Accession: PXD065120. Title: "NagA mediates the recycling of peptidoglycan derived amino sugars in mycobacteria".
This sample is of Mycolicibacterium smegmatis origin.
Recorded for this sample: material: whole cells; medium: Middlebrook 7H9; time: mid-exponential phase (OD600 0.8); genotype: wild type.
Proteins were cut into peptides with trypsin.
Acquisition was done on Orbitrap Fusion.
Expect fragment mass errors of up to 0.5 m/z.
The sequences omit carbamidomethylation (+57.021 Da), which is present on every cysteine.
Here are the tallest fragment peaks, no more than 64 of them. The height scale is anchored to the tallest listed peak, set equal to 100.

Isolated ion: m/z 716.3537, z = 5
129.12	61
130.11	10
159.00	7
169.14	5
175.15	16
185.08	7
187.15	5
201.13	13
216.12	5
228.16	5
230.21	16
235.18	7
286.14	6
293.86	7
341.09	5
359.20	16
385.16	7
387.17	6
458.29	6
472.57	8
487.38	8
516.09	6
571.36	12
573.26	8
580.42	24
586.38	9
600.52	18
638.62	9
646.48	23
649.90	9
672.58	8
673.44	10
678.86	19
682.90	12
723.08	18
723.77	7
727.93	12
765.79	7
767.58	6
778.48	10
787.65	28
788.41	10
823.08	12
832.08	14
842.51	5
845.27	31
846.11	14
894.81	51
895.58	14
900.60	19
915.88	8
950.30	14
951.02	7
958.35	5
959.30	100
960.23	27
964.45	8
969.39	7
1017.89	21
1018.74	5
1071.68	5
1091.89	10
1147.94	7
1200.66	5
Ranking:
* IGTGLDIQGGGSDLIFPHHEYSAAHAESVTGERR (fairly high)
Molecular formula: C154H237N47O52
Theoretical neutral mass: 3576.7346 Da
Precursor error: -0.7 ppm
Intensity explained: 20%
Measured neutral mass: 3576.732 Da
Order taken from the database: I1-D13, Y21-A24, H25-S28, V29-R33
Ion assignments:
175.15 → y1
359.20 → y6^2+
571.36 → y10^2+
767.58 → y14^2+
832.08 → y15^2+
900.60 → y16^2+
646.48 → y17^3+
1017.89 → y18^2+
678.86 → y18^3+
727.93 → y19^3+
586.38 → b13^2+
958.35 → b19^2+